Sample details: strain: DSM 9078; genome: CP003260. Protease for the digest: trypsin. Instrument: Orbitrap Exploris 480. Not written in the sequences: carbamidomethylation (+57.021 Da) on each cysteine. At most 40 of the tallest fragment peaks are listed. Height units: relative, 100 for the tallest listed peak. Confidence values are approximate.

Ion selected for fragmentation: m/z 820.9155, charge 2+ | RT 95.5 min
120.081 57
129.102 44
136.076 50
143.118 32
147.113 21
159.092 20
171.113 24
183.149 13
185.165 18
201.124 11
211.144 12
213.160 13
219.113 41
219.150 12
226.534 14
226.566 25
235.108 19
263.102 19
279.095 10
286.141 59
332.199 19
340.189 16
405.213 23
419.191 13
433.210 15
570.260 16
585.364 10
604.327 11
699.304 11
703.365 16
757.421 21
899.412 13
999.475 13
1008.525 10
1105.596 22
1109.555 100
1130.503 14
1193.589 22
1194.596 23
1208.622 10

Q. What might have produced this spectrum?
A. GIDFVPLTVEYMEK
Estimated probability: 99%

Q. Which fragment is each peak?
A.
120.08  Imm-F
129.10  y1-H2O
136.08  Imm-Y
143.12  a2
147.11  y1
171.11  b2
183.15  int PL-CO
201.12  int TV
211.14  int PL
235.11  int DF-CO
263.10  int DF
286.14  b3
405.21  a4
433.21  b4
570.26  y4
699.30  y5
703.37  int PLTVEY
899.41  y7
1109.56  y9
1208.62  y10

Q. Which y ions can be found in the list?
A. y1, y4, y5, y7, y9 and y10.

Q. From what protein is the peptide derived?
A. Polyribonucleotide nucleotidyltransferase (pnp, H9U9Z9), residues 52 to 65.

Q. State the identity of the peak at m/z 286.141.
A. The signal at m/z 286.141 is annotated b3: the first 3 residues (GID), charge 1+.